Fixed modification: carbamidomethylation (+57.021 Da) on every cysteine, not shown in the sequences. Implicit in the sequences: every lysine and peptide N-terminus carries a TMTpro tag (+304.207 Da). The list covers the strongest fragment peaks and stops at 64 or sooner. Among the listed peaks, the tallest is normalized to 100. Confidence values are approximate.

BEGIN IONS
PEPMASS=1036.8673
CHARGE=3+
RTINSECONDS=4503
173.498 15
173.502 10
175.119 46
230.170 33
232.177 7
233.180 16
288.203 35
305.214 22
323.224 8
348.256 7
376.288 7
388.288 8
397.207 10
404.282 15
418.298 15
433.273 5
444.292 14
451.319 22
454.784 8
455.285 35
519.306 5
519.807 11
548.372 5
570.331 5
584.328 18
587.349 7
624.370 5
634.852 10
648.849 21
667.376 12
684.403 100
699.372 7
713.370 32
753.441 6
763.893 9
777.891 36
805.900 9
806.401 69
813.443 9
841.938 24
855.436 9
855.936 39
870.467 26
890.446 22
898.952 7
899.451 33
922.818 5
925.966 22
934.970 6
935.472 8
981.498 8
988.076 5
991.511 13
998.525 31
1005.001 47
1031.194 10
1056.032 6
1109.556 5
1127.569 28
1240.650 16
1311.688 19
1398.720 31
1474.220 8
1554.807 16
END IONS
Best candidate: GKDEEEEEGVSALEQGEPGLELR
Confidence in the match: very high, 99%
Mods: only the fixed ones | Calculated monoisotopic mass: 3107.5756 Da | Matched intensity: 68% | Cleavages seen: 18 of 22 | Precursor neutral mass: 3107.580 Da
Interpreted peaks: 175.119 y1, 288.203 y2, 305.214 tag ion, 397.207 int. EPGL, 455.285 b3²⁺, 519.807 b4²⁺, 584.328 b5²⁺, 587.349 y5, 648.849 b6²⁺, 667.376 y6-NH3, 684.403 y6, 713.370 b7²⁺, 777.891 b8²⁺, 806.401 b9²⁺, 813.443 y7, 855.936 b10²⁺, 870.467 y8, 890.446 b11-H2O²⁺, 899.451 b11²⁺, 925.966 b12-H2O²⁺, 934.970 b12²⁺, 935.472 b12²⁺ 13C, 981.498 y9-NH3, 991.511 b13²⁺, 998.525 y9, 1031.194 p-NH3³⁺, 1056.032 b14²⁺, 1109.556 y10-H2O, 1127.569 y10, 1240.650 y11, 1311.688 y12, 1398.720 y13

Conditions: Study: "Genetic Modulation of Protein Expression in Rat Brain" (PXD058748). The material is from Rattus norvegicus. Conditions of this sample: material: whole brain. Protease used: trypsin. Precursors were fragmented using HCD; instrument: Orbitrap Fusion.